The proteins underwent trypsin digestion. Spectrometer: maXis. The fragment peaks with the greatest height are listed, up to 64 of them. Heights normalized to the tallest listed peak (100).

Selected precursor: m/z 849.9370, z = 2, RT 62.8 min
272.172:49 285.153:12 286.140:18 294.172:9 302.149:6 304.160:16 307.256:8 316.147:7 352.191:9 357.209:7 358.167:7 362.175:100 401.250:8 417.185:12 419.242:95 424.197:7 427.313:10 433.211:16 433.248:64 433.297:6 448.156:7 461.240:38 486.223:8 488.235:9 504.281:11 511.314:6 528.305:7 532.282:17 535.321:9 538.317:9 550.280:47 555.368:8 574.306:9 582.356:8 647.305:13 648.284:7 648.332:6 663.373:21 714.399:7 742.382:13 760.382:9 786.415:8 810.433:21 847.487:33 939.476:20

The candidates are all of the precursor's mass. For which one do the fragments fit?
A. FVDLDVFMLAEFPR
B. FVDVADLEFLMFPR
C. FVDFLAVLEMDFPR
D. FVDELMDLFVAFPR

It's B: FVDVADLEFLMFPR.

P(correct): 99%
Fragment matches: {"272.172": "y2+", "286.140": "int. DVA", "362.175": "b3+", "419.242": "y3+", "433.248": "a4+", "461.240": "b4+", "504.281": "a5+", "532.282": "b5+", "550.280": "y4+", "647.305": "b6+", "663.373": "y5+", "742.382": "b7-H2O+", "760.382": "b7+", "810.433": "y6+", "939.476": "y7+"}